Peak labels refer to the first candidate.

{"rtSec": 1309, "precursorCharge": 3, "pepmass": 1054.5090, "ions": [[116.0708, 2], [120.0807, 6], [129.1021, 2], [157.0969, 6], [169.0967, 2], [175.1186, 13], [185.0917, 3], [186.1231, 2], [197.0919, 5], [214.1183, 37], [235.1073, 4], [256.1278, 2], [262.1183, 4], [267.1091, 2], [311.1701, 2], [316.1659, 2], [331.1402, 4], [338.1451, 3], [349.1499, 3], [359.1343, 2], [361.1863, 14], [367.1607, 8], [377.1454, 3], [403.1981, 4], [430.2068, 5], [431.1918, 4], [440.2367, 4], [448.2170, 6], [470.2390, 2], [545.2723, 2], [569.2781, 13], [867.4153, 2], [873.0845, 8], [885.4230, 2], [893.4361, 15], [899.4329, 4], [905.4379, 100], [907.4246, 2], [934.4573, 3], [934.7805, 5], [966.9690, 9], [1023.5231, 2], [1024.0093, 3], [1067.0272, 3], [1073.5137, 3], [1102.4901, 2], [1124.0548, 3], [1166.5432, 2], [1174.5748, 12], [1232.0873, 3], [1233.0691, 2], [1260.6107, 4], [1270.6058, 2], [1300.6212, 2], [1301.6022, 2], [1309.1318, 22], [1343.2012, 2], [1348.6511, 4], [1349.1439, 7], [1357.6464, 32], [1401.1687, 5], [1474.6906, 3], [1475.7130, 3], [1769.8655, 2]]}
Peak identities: y1 (175.1186), y3 (440.2367), y4 (569.2781), y7^2 (470.2390), y14^2 (893.4361), y15^2 (966.9690), y16^2 (1023.5231), y17^2 (1067.0272), y18^2 (1124.0548), y19^2 (1174.5748), y20^2 (1232.0873), y21^2 (1260.6107), y22^2 (1309.1318), y23^2 (1357.6464), y24^2 (1401.1687), y25^2 (1474.6906), b2 (214.1183), b3 (361.1863), b4 (448.2170), b5 (545.2723), y22-NH3^2 (1300.6212), y23-H2O^2 (1348.6511), y23-NH3^2 (1349.1439), b2-NH3 (197.0919), b4-H2O (430.2068), b4-NH3 (431.1918), a2 (186.1231), SP-CO internal (157.0969), SP internal (185.0917), FS internal (235.1073), PGT internal (256.1278), NF internal (262.1183), NFS-H2O internal (331.1402), NFS internal (349.1499), PPGD internal (367.1607), FPGT internal (403.1981), immonium F (120.0807)
Call: VNFSPPGDTNSLFPGTWYLERVDEQHR (confidence 99%)
Formula: C142H205N39O44 | Monoisotopic mass: 3160.5003 Da | Matched intensity: 62% | Source protein: Hydroxymethylglutaryl-CoA synthase, mitochondrial (HMGCS2, P54868) | Protein positions: 474-500 | Species: Homo sapiens | Neutral mass: 3160.505 Da | Order not fixed by the main ion series: V1-N2, P14-E20, R21-D23, Q25-H26

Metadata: Material from Homo sapiens was analysed. The enzyme used for digestion was trypsin. The data were collected using HCD fragmentation.